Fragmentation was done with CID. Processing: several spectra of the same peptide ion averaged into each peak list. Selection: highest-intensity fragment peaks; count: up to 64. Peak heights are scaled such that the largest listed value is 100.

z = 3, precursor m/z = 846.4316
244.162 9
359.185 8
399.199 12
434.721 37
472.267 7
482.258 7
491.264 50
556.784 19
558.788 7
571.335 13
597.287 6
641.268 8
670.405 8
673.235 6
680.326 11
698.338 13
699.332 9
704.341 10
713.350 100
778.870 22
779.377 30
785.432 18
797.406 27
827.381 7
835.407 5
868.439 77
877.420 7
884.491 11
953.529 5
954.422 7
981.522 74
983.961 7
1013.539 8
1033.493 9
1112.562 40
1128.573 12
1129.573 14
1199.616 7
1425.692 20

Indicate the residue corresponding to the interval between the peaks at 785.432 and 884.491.
The separation is 99.059, consistent with valine (V) at residue mass 99.068.

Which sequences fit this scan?
- VHTSTATVAIMPEADEVDVVIDPK, probability 99%

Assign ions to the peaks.
- 244.162: y2
- 359.185: y3
- 472.267: y4
- 571.335: y5
- 670.405: y6
- 785.432: y7
- 884.491: y8
- 1013.539: y9
- 1128.573: y10
- 1199.616: y11
- 1425.692: y13
- 713.350: y13²⁺
- 778.870: y14²⁺
- 835.407: y15²⁺
- 597.287: b6
- 698.338: b7
- 797.406: b8
- 399.199: b8²⁺
- 868.439: b9
- 434.721: b9²⁺
- 981.522: b10
- 491.264: b10²⁺
- 1112.562: b11
- 556.784: b11²⁺
- 827.381: b16²⁺
- 983.961: b19²⁺
- 1033.493: b20²⁺
- 704.341: y13-H2O²⁺
- 680.326: b7-H2O
- 482.258: b10-H2O²⁺
- 953.529: a10
- 641.268: internal PEADEV
- 699.332: b7 M+1
- 779.377: y14²⁺ M+1
- 1129.573: y10 M+1

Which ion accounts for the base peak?
The peak at m/z 713.350 comes from y13²⁺, that is, the last 13 residues (PEADEVDVVIDPK), charge 2+.

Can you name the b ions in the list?
b6, b7, b8, b9, b10, b11, b16, b19 and b20.

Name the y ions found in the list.
y2, y3, y4, y5, y6, y7, y8, y9, y10, y11, y13, y14 and y15.